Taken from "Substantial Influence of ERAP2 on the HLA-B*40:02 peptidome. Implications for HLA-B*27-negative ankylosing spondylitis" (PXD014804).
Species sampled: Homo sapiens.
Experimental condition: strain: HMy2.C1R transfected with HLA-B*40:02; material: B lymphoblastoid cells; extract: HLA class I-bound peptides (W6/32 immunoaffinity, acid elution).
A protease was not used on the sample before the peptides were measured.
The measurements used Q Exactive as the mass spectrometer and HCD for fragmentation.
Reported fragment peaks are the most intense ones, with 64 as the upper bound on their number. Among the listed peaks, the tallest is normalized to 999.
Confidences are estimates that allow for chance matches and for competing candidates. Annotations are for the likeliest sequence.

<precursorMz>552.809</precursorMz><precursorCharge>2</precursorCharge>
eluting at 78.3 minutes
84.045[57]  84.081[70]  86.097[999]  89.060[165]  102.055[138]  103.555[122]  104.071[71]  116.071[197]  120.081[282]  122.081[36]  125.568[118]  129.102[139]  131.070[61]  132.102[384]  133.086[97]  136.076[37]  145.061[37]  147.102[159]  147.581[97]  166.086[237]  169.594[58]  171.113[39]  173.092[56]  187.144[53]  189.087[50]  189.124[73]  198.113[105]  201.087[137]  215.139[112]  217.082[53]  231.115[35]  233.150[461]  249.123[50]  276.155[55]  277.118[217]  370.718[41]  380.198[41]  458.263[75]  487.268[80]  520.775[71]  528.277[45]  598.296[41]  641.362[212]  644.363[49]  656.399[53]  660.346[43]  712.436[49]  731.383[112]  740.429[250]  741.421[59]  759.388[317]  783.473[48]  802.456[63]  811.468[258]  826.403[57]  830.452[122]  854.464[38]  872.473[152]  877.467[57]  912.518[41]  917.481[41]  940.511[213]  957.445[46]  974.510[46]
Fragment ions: y1 at 132.102, y2 at 233.150, b2 at 217.082, b4 at 458.263, b6 at 644.363, b7 at 759.388, b7^2 at 380.198, b8 at 872.473, b9^2 at 487.268, y2-18 at 215.139, b8-18 at 854.464, a2 at 189.087, imm(E-18) at 84.045, imm(K-17) at 84.081, imm(L/I) at 86.097, imm(E) at 102.055
What it could be:
- SEKISVDITL - secure
Mods: none
Share of listed intensity explained: 40%
Bonds covered: 6 of 9
Protein: Cyclic GMP-AMP synthase (CGAS, Q8N884)
Location: 313-322
Organism: Homo sapiens
Observed mass: 1103.603 Da
Stretches of unproven order: S1-E2, K3-I4, S5-V6